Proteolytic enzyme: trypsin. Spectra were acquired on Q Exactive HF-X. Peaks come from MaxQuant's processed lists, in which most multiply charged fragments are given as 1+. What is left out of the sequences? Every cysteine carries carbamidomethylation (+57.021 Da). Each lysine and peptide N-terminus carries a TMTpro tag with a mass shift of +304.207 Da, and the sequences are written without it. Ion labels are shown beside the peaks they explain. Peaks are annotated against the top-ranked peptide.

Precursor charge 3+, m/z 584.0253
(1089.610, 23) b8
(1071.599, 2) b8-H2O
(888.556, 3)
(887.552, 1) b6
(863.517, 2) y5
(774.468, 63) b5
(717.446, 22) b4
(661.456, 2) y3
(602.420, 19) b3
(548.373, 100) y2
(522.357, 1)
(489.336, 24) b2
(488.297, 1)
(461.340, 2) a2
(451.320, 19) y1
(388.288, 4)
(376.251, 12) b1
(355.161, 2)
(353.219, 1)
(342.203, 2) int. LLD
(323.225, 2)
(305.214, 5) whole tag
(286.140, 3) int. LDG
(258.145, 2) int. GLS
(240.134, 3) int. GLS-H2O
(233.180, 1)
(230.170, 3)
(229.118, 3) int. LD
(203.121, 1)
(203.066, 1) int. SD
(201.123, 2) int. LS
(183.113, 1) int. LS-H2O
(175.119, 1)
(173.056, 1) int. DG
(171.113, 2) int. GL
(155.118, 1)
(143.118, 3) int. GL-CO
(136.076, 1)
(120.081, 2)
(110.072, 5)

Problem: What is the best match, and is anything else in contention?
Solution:
1. ALLDGLSDLPK, secure, 99%